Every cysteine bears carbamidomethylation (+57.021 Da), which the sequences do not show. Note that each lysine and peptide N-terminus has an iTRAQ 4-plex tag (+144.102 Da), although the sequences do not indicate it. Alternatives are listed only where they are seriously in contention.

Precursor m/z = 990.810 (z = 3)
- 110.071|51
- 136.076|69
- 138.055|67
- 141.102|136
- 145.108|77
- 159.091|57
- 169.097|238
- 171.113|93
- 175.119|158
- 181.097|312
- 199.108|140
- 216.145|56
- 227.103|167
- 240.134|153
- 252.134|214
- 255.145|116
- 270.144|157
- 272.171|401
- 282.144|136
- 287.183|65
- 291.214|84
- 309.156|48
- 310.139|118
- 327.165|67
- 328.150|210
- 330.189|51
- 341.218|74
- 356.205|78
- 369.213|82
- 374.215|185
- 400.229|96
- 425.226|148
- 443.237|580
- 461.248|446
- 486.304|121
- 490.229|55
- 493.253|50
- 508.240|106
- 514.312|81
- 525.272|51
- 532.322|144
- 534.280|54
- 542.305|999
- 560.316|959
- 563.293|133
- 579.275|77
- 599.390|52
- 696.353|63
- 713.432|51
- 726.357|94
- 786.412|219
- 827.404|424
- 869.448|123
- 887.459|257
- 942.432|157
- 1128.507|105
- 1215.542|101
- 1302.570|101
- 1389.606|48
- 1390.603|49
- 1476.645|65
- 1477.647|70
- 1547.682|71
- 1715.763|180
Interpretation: AASSVPETPTAVPAASSSSWDTYYQPR 99%
PTMs: only the fixed ones; Formula: C128[13C]3H196N33[15N]O45; Theoretical neutral mass: 2969.4165 Da; Explained intensity: 86%; Bond coverage: 21 of 26; Protein match: Phosphatidylserine lipase ABHD16A (Abhd16a, Q9Z1Q2); Observed mass: 2969.408 Da
Interpreted peaks:
136.076: imm(Y)
141.102: internal PA-CO
145.108: cleaved tag
159.091: imm(W)
169.097: internal PA
171.113: internal AV
175.119: y(1)
181.097: internal TP-H2O
199.108: internal TP
216.145: b(1)
227.103: internal PE
240.134: internal PAA
252.134: internal PTA-H2O
255.145: y(2)-NH3
270.144: internal PTA
272.171: y(2)
287.183: b(2)
310.139: internal PET-H2O
327.165: internal PAAS
328.150: internal PET
356.205: b(3)-H2O
369.213: internal PTAV
374.215: b(3)
400.229: y(3)
443.237: b(4)-H2O
461.248: b(4)
532.322: a(5)
542.305: b(5)-H2O
560.316: b(5)
563.293: y(4)
726.357: y(5)
786.412: b(7)
827.404: y(6)
869.448: b(8)-H2O
887.459: b(8)
942.432: y(7)
1128.507: y(8)
1215.542: y(9)
1302.570: y(10)
1389.606: y(11)
1390.603: y(11) isotope
1476.645: y(12)
1477.647: y(12) isotope
1547.682: y(13)
1715.763: y(15)

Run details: The sample under study is from Mus musculus. Recorded for this sample: material: sperm; itraq mix: Cmtm4 knockout and wild type. Proteins were proteolysed with trypsin. Mass spectrometer used: Q Exactive.